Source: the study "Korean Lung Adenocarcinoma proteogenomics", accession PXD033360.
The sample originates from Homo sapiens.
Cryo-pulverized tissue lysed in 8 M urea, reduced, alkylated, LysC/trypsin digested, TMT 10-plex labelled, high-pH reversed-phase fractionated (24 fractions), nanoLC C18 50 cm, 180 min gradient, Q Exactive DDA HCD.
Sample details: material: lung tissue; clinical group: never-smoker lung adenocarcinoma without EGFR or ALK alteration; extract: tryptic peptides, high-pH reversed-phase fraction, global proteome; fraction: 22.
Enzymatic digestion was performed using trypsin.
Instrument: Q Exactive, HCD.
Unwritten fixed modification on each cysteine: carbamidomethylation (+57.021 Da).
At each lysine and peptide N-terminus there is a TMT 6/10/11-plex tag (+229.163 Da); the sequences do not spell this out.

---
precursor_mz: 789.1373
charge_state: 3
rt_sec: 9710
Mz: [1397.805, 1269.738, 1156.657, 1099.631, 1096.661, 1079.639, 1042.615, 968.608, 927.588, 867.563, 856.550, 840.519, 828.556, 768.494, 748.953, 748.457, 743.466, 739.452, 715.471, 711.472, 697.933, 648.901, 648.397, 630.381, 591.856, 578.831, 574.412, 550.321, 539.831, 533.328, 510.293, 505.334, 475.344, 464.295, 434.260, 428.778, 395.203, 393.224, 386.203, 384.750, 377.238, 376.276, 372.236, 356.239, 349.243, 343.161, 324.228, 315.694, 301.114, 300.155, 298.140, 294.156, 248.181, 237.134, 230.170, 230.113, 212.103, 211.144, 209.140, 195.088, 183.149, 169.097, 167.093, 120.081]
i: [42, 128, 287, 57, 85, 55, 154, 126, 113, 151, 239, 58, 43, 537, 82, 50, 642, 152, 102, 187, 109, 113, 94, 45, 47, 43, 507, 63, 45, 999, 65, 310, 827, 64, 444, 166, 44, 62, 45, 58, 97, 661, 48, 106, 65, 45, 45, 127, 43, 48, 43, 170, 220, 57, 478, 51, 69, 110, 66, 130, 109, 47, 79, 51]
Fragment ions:
533.33: b3
475.34: y2
376.28: y1
743.47: b5
768.49: y5
574.41: y3
230.17: tag ion
434.26: b2
505.33: a3
1156.66: b10
856.55: b6
711.47: y4
294.16: internal-VGH
1042.62: b8
867.56: y6
195.09: internal-GH
1269.74: b11
968.61: y7
927.59: b7
211.14: internal-PI
183.15: internal-PI-CO
356.24: y4 2+
715.47: a5
377.24: b1
1096.66: y8
167.09: internal-GH-CO
212.10: internal-QT-H2O
209.14: internal-HV-CO
349.24: a1
510.29: internal-PIIAD
393.22: internal-VGHV
384.75: y5 2+
1099.63: b9
237.13: internal-HV
1079.64: y8-NH3
120.08: immonium F
230.11: internal-QT
300.16: internal-IAD
324.23: internal-PII
386.20: internal-QTVG
539.83: y8-H2O 2+
343.16: internal-DGGI
630.38: b4
395.20: internal-TVGH
828.56: a6
301.11: internal-ADGG
1397.81: b12
Candidate sequences:
* FGVPIIADGGIQTVGHVVK, 99%
Modified residues: only the fixed ones | Chemical formula: C104[13C]8H183N25[15N]2O28 | Calculated monoisotopic mass: 2364.3935 Da | Mass error: -1.4 ppm | Explained intensity: 85% | Backbone bonds with an ion: 18 of 18 | From protein: Inosine-5'-monophosphate dehydrogenase 1 (IMPDH1, P20839) | Measured neutral mass: 2364.390 Da | Residues the ladder does not order: none